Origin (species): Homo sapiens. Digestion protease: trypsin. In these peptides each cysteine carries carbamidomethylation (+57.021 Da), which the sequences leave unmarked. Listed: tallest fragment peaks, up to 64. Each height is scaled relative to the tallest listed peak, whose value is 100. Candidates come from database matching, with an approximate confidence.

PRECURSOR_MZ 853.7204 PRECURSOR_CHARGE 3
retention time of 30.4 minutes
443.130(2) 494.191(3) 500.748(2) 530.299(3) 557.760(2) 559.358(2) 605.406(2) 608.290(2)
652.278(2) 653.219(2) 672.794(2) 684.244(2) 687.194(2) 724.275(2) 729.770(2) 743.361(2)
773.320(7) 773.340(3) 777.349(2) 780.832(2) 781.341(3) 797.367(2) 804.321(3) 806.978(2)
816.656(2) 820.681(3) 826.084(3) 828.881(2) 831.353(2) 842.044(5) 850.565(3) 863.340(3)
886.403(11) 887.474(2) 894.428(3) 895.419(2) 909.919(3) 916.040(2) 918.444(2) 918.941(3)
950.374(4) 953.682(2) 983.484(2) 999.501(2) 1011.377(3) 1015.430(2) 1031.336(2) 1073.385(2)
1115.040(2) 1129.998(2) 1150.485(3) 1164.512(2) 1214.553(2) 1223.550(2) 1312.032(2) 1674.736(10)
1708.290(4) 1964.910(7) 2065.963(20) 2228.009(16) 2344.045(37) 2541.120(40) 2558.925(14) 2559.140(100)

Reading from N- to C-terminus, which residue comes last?
Lysine, i.e. K.

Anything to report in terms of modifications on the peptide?
Yes - phosphorylation on Y16.

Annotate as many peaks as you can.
[(530.299, "y5"), (773.320, "y6 +Y[Phospho]"), (886.403, "y7 +I"), (999.501, "y8 +L"), (557.760, "y9^2 +D"), (608.290, "y10^2 +T"), (918.444, "y15^2"), (1964.910, "y16 +E"), (2065.963, "y17 +T"), (2344.045, "y19 +DY"), (494.191, "b4"), (724.275, "b6 +TE"), (672.794, "b11^2"), (780.832, "b13^2 +TD"), (1015.430, "b16^2 +LIY[Phospho]"), (1129.998, "b18^2 +QT"), (909.919, "y15-17^2"), (1214.553, "y20-17^2"), (2559.140, "p"), (781.341, "b13^2 13C"), (918.941, "y15^2 13C")]

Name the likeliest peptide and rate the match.
NTDYTELHQQNTDLIY[Phospho]QTGPK (prob. 0.99)

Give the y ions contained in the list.
y5, y6, y7, y8, y9, y10, y15, y16, y17 and y19.

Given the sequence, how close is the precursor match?
A theoretical m/z of 853.7182 puts the error at +2.6 ppm.